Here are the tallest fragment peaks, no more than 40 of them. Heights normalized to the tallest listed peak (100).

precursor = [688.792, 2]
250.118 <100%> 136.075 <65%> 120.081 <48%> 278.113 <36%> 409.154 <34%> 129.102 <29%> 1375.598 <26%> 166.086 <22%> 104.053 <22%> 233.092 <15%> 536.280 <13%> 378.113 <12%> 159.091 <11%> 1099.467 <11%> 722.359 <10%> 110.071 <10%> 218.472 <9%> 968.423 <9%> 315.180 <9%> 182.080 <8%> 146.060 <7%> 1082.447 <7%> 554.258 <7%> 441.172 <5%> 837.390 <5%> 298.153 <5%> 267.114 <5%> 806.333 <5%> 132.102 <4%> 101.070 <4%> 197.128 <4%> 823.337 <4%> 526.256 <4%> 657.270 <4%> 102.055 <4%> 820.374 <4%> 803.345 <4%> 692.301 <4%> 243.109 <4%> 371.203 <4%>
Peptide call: NYMMDWKNQF (secure, 99%)
Modifications: none | Explained intensity: 72% | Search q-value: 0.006 | Observed mass: 1375.569 Da | Residues the ladder does not order: N1-Y2, K7-Q9
Annotation:
250.118 <100%>[a2] 136.075 <65%>[Y immonium] 120.081 <48%>[F immonium] 278.113 <36%>[b2] 409.154 <34%>[b3] 129.102 <29%>[?] 1375.598 <26%>[?] 166.086 <22%>[y1] 104.053 <22%>[M immonium] 233.092 <15%>[?] 536.280 <13%>[y4] 378.113 <12%>[int MMD] 159.091 <11%>[W immonium] 1099.467 <11%>[y8] 722.359 <10%>[y5] 110.071 <10%>[?] 218.472 <9%>[?] 968.423 <9%>[y7] 315.180 <9%>[int WK] 182.080 <8%>[?] 146.060 <7%>[?] 1082.447 <7%>[y8-NH3] 554.258 <7%>[?] 441.172 <5%>[?] 837.390 <5%>[y6] 298.153 <5%>[?] 267.114 <5%>[?] 806.333 <5%>[?] 132.102 <4%>[?] 101.070 <4%>[Q immonium] 197.128 <4%>[?] 823.337 <4%>[?] 526.256 <4%>[?] 657.270 <4%>[?] 102.055 <4%>[?] 820.374 <4%>[?] 803.345 <4%>[?] 692.301 <4%>[?] 243.109 <4%>[int NQ] 371.203 <4%>[int KNQ]

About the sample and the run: This sample is of Homo sapiens origin. Recorded for this sample: extract: MHC class I immunoprecipitated peptides. No protease step here; the peptides were measured undigested. Acquisition was done on orbitrap.